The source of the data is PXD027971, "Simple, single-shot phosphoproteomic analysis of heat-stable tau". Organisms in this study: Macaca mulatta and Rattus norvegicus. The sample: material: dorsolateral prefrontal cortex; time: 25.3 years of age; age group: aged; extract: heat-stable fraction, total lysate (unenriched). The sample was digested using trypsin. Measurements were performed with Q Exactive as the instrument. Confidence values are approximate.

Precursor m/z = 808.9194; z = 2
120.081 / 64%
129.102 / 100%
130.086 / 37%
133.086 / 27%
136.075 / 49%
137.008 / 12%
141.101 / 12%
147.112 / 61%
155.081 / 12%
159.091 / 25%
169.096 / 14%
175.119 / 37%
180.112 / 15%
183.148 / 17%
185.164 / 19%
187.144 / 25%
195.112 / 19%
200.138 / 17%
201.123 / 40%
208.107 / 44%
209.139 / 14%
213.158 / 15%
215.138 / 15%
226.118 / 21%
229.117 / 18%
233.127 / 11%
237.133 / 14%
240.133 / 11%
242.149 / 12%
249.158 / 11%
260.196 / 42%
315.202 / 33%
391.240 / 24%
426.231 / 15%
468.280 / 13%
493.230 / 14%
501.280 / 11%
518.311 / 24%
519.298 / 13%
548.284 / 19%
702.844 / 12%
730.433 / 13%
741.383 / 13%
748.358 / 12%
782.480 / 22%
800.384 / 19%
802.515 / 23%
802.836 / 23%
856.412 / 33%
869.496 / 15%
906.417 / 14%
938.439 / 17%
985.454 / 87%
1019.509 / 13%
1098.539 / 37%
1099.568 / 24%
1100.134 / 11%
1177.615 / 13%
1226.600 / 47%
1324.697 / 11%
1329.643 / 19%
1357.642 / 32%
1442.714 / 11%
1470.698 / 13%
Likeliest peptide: NIRDLEDEIQMLK
P(correct): 0.99
Chemical formula: C68H117N19O24S
Calculated mass: 1615.8240 Da
Precursor mass error: +0.2 ppm
Explained intensity: 38%
Cleavages seen: 7 of 12
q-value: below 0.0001
Precursor neutral mass: 1615.824 Da
Assignments: 129.10 y1-H2O, 130.09 y1-NH3, 147.11 y1, 200.14 a2, 260.20 y2, 391.24 y3, 493.23 b8++, 501.28 y4-H2O, 519.30 y4, 741.38 b6, 856.41 b7, 985.45 b8, 1098.54 b9, 1226.60 b10, 1329.64 a11, 1357.64 b11